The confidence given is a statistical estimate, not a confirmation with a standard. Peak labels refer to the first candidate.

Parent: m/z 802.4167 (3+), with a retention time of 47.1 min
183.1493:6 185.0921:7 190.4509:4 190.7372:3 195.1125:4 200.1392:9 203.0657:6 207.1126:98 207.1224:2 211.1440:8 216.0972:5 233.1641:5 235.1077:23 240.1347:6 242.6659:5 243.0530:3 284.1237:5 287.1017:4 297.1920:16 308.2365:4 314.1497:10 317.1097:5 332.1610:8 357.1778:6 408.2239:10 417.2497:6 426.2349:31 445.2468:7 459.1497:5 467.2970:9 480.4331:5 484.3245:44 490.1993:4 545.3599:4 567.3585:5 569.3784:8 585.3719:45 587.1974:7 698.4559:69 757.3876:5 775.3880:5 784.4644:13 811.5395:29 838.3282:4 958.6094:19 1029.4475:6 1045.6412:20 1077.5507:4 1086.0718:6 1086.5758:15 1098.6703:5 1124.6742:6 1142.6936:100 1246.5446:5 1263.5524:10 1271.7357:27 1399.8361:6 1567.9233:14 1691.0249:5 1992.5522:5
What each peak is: int PL-CO 183.1493 | int PS 185.0921 | int AK 200.1392 | int SD 203.0657 | a2 207.1126 | int PL 211.1440 | int NT 216.0972 | b2 235.1077 | y4^2 242.6659 | int ADP 284.1237 | int PAK 297.1920 | int PSF-H2O 314.1497 | int SDN 317.1097 | int PSF 332.1610 | int PAKE 426.2349 | int PSFI 445.2468 | y4-NH3 467.2970 | y4 484.3245 | y5-H2O 567.3585 | y5 585.3719 | y6 698.4559 | y14^2 784.4644 | y7 811.5395 | b8 838.3282 | y8 958.6094 | y9 1045.6412 | y20-NH3^2 1077.5507 | y20^2 1086.0718 | y20^2 13C 1086.5758 | y10-H2O 1124.6742 | y10 1142.6936 | b12 1263.5524 | y11 1271.7357 | y12 1399.8361 | y14 1567.9233
Top candidate: SFSDNTADPAKEPSFILTPLVR
Estimated probability: 99%
Competing matches: -
Chemical formula: C108H169N27O35
Error: +0.3 ppm
Share of listed intensity explained: 85%
Protein: Anthranilate synthase component 1 (trpE, Q8KCH3)
Protein positions: 4-25
Species: Chlorobaculum tepidum
Observed mass: 2404.228 Da
Residues whose order the peaks leave open: S1-F2, S3-D8, P9-A10, P19-R22

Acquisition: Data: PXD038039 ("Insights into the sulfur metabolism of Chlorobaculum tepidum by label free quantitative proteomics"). The sample was taken from Chlorobaculum tepidum TLS. Digestion enzyme: trypsin. Precursors were fragmented using HCD.